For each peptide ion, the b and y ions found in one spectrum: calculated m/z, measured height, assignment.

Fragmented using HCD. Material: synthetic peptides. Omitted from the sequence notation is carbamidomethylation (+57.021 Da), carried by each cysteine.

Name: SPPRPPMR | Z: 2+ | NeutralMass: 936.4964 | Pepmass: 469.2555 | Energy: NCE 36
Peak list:
peak 175.119 / 100 <y1>
peak 185.092 / 40 <b2>
peak 250.636 / 3 <y4++>
peak 268.153 / 3 <b5++>
peak 377.213 / 13 <y6++>
peak 403.212 / 8 <y3>
peak 425.739 / 32 <y7++>
peak 438.246 / 27 <b4>
peak 500.265 / 87 <y4>
peak 656.366 / 5 <y5>
peak 753.419 / 14 <y6>
peak 763.392 / 17 <b7>
$$$$

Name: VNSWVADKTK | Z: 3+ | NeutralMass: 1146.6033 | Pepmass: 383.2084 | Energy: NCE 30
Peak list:
peak 147.113 / 10 <y1>
peak 214.119 / 17 <b2>
peak 248.160 / 20 <y2>
peak 281.663 / 5 <y5++>
peak 301.151 / 7 <b3>
peak 331.198 / 4 <y6++>
peak 376.255 / 28 <y3>
peak 424.237 / 6 <y7++>
peak 467.753 / 7 <y8++>
peak 487.230 / 2 <b4>
peak 491.282 / 27 <y4>
peak 524.775 / 5 <y9++>
peak 562.320 / 100 <y5>
peak 661.388 / 94 <y6>
peak 847.467 / 23 <y7>
peak 934.499 / 4 <y8>
$$$$

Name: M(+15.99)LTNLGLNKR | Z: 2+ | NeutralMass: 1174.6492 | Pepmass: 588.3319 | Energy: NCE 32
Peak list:
peak 175.119 / 26 <y1>
peak 261.127 / 49 <b2>
peak 303.214 / 5 <y2>
peak 350.727 / 2 <y6++>
peak 362.174 / 14 <b3>
peak 407.748 / 4 <y7++>
peak 417.257 / 11 <y3>
peak 458.272 / 26 <y8++>
peak 476.217 / 7 <b4>
peak 514.814 / 6 <y9++>
peak 530.341 / 7 <y4>
peak 587.362 / 89 <y5>
peak 589.301 / 9 <b5>
peak 646.323 / 1 <b6>
peak 700.446 / 31 <y6>
peak 814.489 / 55 <y7>
peak 915.537 / 100 <y8>
peak 1028.621 / 10 <y9>
$$$$

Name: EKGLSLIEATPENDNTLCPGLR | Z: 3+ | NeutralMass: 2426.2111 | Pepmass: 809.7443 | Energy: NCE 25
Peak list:
peak 175.119 / 6 <y1>
peak 221.642 / 1 <y4++>
peak 258.145 / 2 <b2>
peak 288.203 / 2 <y2>
peak 301.658 / 4 <y5++>
peak 358.200 / 2 <y6++>
peak 371.229 / 2 <b7++>
peak 408.723 / 1 <y7++>
peak 428.250 / 2 <b4>
peak 435.750 / 3 <b8++>
peak 442.277 / 58 <y4>
peak 465.745 / 2 <y8++>
peak 471.269 / 2 <b9++>
peak 515.282 / 2 <b5>
peak 521.793 / 6 <b10++>
peak 580.280 / 1 <y10++>
peak 602.308 / 45 <y5>
peak 628.366 / 5 <b6>
peak 634.840 / 2 <b12++>
peak 691.862 / 1 <b13++>
peak 693.328 / 100 <y12++>
peak 715.392 / 32 <y6>
peak 741.451 / 14 <b7>
peak 743.851 / 16 <y13++>
peak 749.375 / 5 <b14++>
peak 779.370 / 2 <y14++>
peak 806.397 / 3 <b15++>
peak 816.440 / 14 <y7>
peak 843.891 / 5 <y15++>
peak 856.921 / 9 <b16++>
peak 870.493 / 9 <b8>
peak 913.463 / 4 <b17++>
peak 930.483 / 14 <y8>
peak 941.530 / 17 <b9>
peak 993.478 / 3 <b18++>
peak 1042.578 / 45 <b10>
peak 1045.510 / 10 <y9>
peak 1159.552 / 11 <y10>
peak 1268.673 / 4 <b12>
peak 1288.595 / 3 <y11>
peak 1382.716 / 1 <b13>
peak 1385.648 / 19 <y12>
peak 1486.695 / 2 <y13>
peak 1497.743 / 1 <b14>
$$$$

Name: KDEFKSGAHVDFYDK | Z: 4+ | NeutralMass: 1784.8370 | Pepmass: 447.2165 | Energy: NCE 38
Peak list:
peak 147.113 / 76 <y1>
peak 244.129 / 32 <b2>
peak 262.140 / 100 <y2>
peak 373.172 / 12 <b3>
peak 405.532 / 3 <b11+++>
peak 425.203 / 35 <y3>
peak 462.217 / 21 <y7++>
peak 500.746 / 9 <b9++>
peak 520.240 / 9 <b4>
peak 526.246 / 6 <y9++>
peak 569.762 / 15 <y10++>
peak 572.271 / 24 <y4>
peak 607.794 / 9 <b11++>
peak 687.298 / 26 <y5>
peak 786.367 / 15 <y6>
peak 923.426 / 3 <y7>
$$$$

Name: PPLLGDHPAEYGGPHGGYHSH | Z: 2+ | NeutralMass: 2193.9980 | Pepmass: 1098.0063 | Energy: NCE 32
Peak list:
peak 156.077 / 14 <y1>
peak 195.113 / 6 <b2>
peak 243.109 / 18 <y2>
peak 308.197 / 27 <b3>
peak 380.168 / 27 <y3>
peak 421.281 / 25 <b4>
peak 478.302 / 10 <b5>
peak 543.231 / 5 <y4>
peak 593.329 / 100 <b6>
peak 600.253 / 12 <y5>
peak 657.274 / 31 <y6>
peak 730.388 / 68 <b7>
peak 733.316 / 7 <y14++>
peak 794.333 / 4 <y7>
peak 798.384 / 3 <b16++>
peak 801.845 / 8 <y15++>
peak 826.894 / 9 <b17++>
peak 887.869 / 5 <y17++>
peak 891.386 / 16 <y8>
peak 898.478 / 7 <b9>
peak 908.426 / 15 <b18++>
peak 944.411 / 9 <y18++>
peak 948.407 / 11 <y9>
peak 976.956 / 24 <b19++>
peak 1000.954 / 7 <y19++>
peak 1005.429 / 21 <y10>
peak 1020.472 / 25 <b20++>
peak 1027.521 / 22 <b10>
peak 1049.480 / 27 <y20++>
peak 1168.492 / 18 <y11>
peak 1190.584 / 10 <b11>
peak 1247.605 / 7 <b12>
peak 1297.534 / 7 <y12>
peak 1304.627 / 14 <b13>
peak 1368.572 / 10 <y13>
peak 1465.624 / 64 <y14>
peak 1538.739 / 12 <b15>
peak 1595.760 / 7 <b16>
peak 1602.683 / 27 <y15>
peak 1652.782 / 4 <b17>
peak 1774.732 / 7 <y17>
peak 1815.845 / 6 <b18>
$$$$

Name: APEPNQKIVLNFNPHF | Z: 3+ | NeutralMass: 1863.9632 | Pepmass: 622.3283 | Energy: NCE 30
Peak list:
peak 166.086 / 3 <y1>
peak 169.097 / 58 <b2>
peak 298.140 / 44 <b3>
peak 303.145 / 28 <y2>
peak 331.158 / 3 <y5++>
peak 383.198 / 8 <b7++>
peak 400.198 / 85 <y3>
peak 439.740 / 17 <b8++>
peak 444.722 / 3 <y7++>
peak 489.274 / 7 <b9++>
peak 509.235 / 3 <b5>
peak 514.241 / 12 <y4>
peak 637.294 / 9 <b6>
peak 661.309 / 40 <y5>
peak 733.394 / 10 <b13++>
peak 735.896 / 7 <y12++>
peak 765.389 / 25 <b7>
peak 775.352 / 50 <y6>
peak 784.423 / 100 <y13++>
peak 848.944 / 16 <y14++>
peak 850.449 / 5 <b15++>
peak 878.473 / 11 <b8>
peak 888.436 / 41 <y7>
peak 897.470 / 4 <y15++>
peak 977.541 / 6 <b9>
peak 987.505 / 31 <y8>
peak 1100.589 / 14 <y9>
$$$$

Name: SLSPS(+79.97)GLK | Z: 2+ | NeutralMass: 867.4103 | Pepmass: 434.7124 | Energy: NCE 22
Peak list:
peak 147.113 / 8 <y1>
peak 201.123 / 54 <b2>
peak 260.197 / 3 <y2>
peak 288.155 / 12 <b3>
peak 317.218 / 4 <y3>
peak 334.654 / 10 <y6++>
peak 391.196 / 3 <y7++>
peak 484.217 / 6 <y4>
peak 581.269 / 14 <y5>
peak 668.302 / 100 <y6>
peak 781.386 / 1 <y7>
$$$$

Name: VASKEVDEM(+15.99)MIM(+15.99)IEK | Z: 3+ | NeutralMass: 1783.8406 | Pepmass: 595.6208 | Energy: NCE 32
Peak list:
peak 147.113 / 90 <y1>
peak 171.113 / 80 <b2>
peak 258.145 / 46 <b3>
peak 276.155 / 42 <y2>
peak 325.183 / 7 <y5++>
peak 389.239 / 43 <y3>
peak 464.221 / 12 <y7++>
peak 503.232 / 13 <b9++>
peak 515.282 / 35 <b5>
peak 536.275 / 91 <y4>
peak 614.351 / 23 <b6>
peak 649.359 / 81 <y5>
peak 729.378 / 46 <b7>
peak 764.359 / 9 <y12++>
peak 780.399 / 100 <y6>
peak 807.875 / 43 <y13++>
peak 843.393 / 41 <y14++>
peak 858.420 / 46 <b8>
peak 927.435 / 23 <y7>
peak 1005.456 / 12 <b9>
peak 1056.477 / 10 <y8>
peak 1171.504 / 10 <y9>
peak 1399.615 / 9 <y11>
$$$$

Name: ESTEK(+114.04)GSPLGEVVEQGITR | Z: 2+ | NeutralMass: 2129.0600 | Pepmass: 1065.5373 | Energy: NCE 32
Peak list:
peak 175.119 / 5 <y1>
peak 276.167 / 6 <y2>
peak 318.130 / 2 <b3>
peak 389.251 / 2 <y3>
peak 446.272 / 8 <y4>
peak 447.172 / 3 <b4>
peak 574.331 / 14 <y5>
peak 649.359 / 2 <y12++>
peak 689.310 / 5 <b5>
peak 703.373 / 18 <y6>
peak 746.332 / 2 <b6>
peak 802.442 / 15 <y7>
peak 833.364 / 5 <b7>
peak 842.455 / 5 <y15++>
peak 901.510 / 16 <y8>
peak 1030.553 / 7 <y9>
peak 1043.500 / 2 <b9>
peak 1087.574 / 34 <y10>
peak 1200.658 / 6 <y11>
peak 1297.711 / 100 <y12>
peak 1384.743 / 21 <y13>
peak 1441.765 / 51 <y14>
peak 1683.902 / 4 <y15>
$$$$